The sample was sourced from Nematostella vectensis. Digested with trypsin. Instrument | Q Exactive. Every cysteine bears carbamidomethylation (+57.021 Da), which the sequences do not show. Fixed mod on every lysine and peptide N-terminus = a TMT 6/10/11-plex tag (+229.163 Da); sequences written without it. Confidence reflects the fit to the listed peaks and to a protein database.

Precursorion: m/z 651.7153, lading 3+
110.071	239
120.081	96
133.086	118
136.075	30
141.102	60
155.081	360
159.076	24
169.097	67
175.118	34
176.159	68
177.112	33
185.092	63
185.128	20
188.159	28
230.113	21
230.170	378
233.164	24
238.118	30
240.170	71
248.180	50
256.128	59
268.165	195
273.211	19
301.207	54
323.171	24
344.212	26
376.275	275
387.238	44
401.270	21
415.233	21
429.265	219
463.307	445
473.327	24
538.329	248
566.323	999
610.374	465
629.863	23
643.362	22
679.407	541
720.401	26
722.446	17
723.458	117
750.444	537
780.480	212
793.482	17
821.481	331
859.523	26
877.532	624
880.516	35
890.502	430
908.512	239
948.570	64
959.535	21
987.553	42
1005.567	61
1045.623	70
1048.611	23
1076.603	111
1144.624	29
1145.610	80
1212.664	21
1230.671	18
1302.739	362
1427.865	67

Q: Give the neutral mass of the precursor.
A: By the relation M = (m/z − 1.00728) × 3, M is 1952.124 Da.

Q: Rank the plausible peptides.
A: AQHIAASPAPGLFSK - confident

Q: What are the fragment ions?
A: 566.323: b3 | 877.532: y6 | 679.407: b4 | 750.444: b5 | 610.374: y3 | 463.307: y2 | 890.502: b7-H2O | 230.170: intact tag | 155.081: int PG | 821.481: b6 | 376.275: y1 | 538.329: a3 | 110.071: immonium H | 908.512: b7 | 429.265: b2 | 780.480: y5 | 268.165: int PGL | 723.458: y4 | 1076.603: b9 | 120.081: immonium F | 1045.623: y8 | 169.097: int PA | 948.570: y7 | 185.092: int SP | 1005.567: b8 | 141.102: int PA-CO | 256.128: int ASP | 301.207: b1 | 987.553: b8-H2O | 880.516: a7 | 238.118: int ASP-H2O | 859.523: y6-H2O | 323.171: int PAPG | 159.076: int AS | 1048.611: a9 | 230.113: int AAS | 1212.664: b11-H2O | 415.233: int PGLF | 401.270: a2 | 185.128: int IA | 273.211: a1 | 1230.671: b11 | 793.482: a6 | 722.446: a5